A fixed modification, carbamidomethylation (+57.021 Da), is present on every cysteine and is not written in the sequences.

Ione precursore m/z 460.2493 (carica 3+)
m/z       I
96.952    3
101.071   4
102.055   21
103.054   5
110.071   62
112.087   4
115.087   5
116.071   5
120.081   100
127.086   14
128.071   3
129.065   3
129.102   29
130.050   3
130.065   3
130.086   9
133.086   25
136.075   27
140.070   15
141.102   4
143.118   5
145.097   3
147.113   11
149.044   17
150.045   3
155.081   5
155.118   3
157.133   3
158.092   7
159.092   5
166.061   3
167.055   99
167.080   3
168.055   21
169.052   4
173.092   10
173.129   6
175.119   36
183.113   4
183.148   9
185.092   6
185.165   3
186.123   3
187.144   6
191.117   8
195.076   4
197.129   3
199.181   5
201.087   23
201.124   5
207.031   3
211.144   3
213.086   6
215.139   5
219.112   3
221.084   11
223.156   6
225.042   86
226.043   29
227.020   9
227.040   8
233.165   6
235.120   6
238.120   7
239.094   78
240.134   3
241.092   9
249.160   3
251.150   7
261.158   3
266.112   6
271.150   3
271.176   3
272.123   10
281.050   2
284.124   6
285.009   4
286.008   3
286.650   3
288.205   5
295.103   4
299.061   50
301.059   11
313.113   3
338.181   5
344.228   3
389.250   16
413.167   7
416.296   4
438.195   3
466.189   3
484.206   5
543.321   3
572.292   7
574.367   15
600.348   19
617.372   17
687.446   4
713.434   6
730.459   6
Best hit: ETAEAFLGK(+43.01)TIR
How sure: 40%
Also possible: -
Neutral mass: 1377.726 Da
Labelled peaks:
y1 175.119
y2 288.205
y3 389.250
y5 617.372
y6 730.459
y1-NH3 158.092
y2-NH3 271.176
y3-H2O++ 186.123
y4-NH3 543.321
y5-NH3 600.348
y6-NH3 713.434
b2-H2O 213.086
b3-H2O 284.124
b4-H2O 413.167
b5-H2O 484.206
a1 102.055
int. AEA 272.123
imm R-NH3 112.087
imm F 120.081

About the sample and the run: Digest: trypsin. The fragments were produced by HCD.